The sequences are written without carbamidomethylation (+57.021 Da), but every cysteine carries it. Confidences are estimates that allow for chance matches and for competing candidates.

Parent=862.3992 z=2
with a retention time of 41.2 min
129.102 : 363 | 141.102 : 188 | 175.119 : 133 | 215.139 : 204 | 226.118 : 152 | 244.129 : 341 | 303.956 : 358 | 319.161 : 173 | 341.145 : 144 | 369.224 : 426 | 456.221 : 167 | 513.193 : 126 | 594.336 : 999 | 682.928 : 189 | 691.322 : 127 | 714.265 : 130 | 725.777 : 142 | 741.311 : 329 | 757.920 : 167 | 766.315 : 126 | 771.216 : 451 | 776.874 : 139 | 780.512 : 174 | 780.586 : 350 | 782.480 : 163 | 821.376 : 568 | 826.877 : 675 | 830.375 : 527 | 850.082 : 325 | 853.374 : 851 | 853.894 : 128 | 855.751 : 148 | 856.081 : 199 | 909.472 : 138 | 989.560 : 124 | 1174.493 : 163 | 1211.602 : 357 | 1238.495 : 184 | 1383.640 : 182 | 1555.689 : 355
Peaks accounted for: y1 175.12, y3 369.22, y5 594.34, y8 909.47, y12 1211.60, y14 1383.64, y16 1555.69, y17^2+ 826.88, b3 226.12, b4 341.15, b6 513.19, b9 714.27, a2 141.10
Peptide: APGN[+0.9840]GDGGSTSEVPQPPR (almost certain)
Modifications: deamidation on N4
Chemical formula: C70H110N22O29
Theoretical neutral mass: 1722.7809 Da
Mass error: +1.7 ppm
Bonds covered: 10 of 17
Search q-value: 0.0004
Source protein: Mortality factor 4-like protein 2 (Morf4l2, Q9R0Q4)
Protein positions: 82-99
Species: Mus musculus
Neutral mass: 1722.784 Da
Order taken from the database: G5-D6, G7-S9, S11-V13, P14-Q15

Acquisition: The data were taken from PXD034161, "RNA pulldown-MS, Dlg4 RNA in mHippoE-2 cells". Sample source (organism): Mus musculus. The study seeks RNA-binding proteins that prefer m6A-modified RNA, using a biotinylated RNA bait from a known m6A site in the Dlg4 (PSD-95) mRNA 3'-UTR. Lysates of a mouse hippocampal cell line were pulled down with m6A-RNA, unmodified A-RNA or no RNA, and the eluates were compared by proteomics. Experimental condition: strain: mHippoE-2; material: hippocampal cell line lysate; extract: RNA pulldown, streptavidin-agarose, biotin elution. The enzyme used for digestion was trypsin. Mass spectrometer used: Q Exactive HF.